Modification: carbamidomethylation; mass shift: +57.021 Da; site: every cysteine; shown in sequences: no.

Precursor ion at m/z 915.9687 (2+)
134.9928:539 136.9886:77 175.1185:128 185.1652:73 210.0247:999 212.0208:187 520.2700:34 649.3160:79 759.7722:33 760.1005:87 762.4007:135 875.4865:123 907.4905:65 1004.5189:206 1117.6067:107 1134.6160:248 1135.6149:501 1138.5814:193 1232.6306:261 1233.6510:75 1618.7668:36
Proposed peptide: VLGDDVDIEIIEAHHR, 75%; VLGDDVDIEILEAHHR, 25%
Precursor neutral mass: 1829.923 Da
Ion assignments (first sequence): y_1+ = 175.1185, y_4+ = 520.2700, y_5+ = 649.3160, y_6+ = 762.4007, y_7+ = 875.4865, y_8+ = 1004.5189, y_9+ = 1117.6067, y_10+ = 1232.6306, y_14+ = 1618.7668, a_2+ = 185.1652

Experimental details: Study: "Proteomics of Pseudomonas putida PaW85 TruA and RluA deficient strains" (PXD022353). organism=Pseudomonas putida KT2440. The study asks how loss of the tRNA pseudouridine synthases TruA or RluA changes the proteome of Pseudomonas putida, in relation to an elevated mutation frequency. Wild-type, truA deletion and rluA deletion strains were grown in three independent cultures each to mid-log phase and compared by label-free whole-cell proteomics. The sample: strain: PaW85 (KT2440 isogenic); material: whole cells; genotype: wild type; medium: M9 glucose + casamino acids; time: mid-log phase. Enzymatic digestion was performed using trypsin. Instrument of acquisition: LTQ Orbitrap XL.